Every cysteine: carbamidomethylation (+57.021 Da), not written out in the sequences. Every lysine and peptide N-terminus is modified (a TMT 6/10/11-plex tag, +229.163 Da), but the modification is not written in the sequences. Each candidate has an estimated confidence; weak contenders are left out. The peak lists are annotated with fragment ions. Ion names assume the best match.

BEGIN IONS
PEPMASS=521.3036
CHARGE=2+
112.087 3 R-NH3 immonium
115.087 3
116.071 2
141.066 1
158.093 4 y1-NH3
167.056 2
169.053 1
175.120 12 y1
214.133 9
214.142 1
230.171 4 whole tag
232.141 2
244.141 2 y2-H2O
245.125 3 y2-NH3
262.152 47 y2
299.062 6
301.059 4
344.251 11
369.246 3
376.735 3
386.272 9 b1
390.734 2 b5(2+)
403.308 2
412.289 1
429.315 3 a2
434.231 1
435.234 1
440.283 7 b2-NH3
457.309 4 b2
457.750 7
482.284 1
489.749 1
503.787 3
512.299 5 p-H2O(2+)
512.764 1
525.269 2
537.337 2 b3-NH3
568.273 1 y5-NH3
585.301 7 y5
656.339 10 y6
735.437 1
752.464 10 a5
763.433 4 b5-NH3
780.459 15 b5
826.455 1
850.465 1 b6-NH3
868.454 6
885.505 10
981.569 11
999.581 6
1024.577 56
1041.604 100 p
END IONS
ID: RAPPESR 90%
Modifications: only the fixed ones
Elemental formula: C41[13C]4H77N14[15N]O13
Mass error: -0.3 ppm
Explained intensity: 61%
Backbone bonds with an ion: 4 of 6
Precursor neutral mass: 1040.593 Da
Residues the ladder does not order: P3-E5

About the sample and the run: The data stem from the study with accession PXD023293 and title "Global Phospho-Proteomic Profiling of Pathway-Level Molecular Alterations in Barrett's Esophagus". Species sampled: Homo sapiens. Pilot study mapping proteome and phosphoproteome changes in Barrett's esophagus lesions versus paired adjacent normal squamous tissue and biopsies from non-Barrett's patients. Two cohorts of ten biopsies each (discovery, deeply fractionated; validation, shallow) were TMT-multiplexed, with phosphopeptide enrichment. The sample: material: esophageal biopsy; multiplexed: Barrett's esophagus, paired adjacent normal and non-Barrett's control biopsies. The sample was digested using trypsin. Analysis was carried out on Q Exactive HF-X. The peak lists were processed by MaxQuant, which moves fragments of known charge to their 1+ m/z.